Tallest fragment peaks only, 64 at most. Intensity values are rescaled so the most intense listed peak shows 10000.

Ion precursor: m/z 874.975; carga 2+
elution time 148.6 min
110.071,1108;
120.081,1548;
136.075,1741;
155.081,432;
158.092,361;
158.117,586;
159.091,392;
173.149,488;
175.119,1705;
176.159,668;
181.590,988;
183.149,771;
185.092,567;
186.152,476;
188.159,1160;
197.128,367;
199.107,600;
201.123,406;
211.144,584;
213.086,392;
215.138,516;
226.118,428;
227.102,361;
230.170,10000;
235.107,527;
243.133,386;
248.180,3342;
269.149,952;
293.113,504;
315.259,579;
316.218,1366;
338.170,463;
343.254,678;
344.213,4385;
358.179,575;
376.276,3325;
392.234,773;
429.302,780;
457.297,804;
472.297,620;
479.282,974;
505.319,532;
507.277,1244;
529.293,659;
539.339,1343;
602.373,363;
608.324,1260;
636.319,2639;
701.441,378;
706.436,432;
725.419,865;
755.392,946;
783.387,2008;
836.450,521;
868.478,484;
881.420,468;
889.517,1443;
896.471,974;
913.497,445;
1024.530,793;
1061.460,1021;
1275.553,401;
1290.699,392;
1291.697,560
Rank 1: (+229.16)-NYEFLQWYK(+229.16), probability 99%
PTMs: a TMT 6/10/11-plex tag on the N-terminus and a TMT 6/10/11-plex tag on K9; Molecular formula: C80[13C]8H123N15[15N]2O20; Intensity explained: 54%; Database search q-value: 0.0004; Order not shown by the fragments: none
Fragment assignments:
ion	m/z
intact tag	230.170
b1	344.213
y1	376.276
b3	636.319
b4	783.387
imm(Y)	136.075
imm(F)	120.081
a1	316.218
y2	539.339
a3	608.324
b2	507.277
b5	896.471
a2	479.282
a4	755.392
y3	725.419
b6	1024.530
y4-NH3	836.450
a5	868.478
imm(W)	159.091

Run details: In terms of species, the sample is from Sus scrofa domesticus. Conditions of this sample: material: lung tissue; tmt mix: control and hydrogen sulfide inhalation lung samples; fraction: fraction 4. Enzymatic digestion was performed using trypsin. These are HCD spectra acquired on Orbitrap Fusion Lumos.